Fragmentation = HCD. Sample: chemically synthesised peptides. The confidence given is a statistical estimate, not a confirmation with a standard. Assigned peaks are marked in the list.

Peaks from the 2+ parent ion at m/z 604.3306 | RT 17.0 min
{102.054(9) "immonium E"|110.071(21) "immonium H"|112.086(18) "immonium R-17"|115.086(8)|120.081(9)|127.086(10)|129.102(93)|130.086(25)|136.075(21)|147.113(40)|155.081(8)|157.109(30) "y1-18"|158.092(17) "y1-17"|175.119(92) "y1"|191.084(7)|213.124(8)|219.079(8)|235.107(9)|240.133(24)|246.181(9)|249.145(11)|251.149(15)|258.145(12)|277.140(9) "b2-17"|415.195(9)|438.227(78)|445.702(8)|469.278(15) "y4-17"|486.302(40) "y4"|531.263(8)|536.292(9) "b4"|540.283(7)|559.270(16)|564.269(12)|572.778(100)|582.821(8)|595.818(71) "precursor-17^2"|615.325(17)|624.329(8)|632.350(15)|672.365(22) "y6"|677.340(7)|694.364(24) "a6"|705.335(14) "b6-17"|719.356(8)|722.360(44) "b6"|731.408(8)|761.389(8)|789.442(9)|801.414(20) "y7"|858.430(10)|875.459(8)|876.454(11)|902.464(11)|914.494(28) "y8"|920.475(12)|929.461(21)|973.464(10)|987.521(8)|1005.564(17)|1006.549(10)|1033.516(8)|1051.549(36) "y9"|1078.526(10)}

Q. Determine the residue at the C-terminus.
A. Arginine, i.e. R.

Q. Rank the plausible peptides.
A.
1. RHLEGEPTLR (prob. 99%)

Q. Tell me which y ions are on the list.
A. y1, y4, y6, y7, y8 and y9.

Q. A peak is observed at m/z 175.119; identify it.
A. m/z 175.119 is y1: the last residue (R), charge 1+.

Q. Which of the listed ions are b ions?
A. b4 and b6.

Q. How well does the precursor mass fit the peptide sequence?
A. Calculated m/z: 604.3307; error: -0.2 ppm.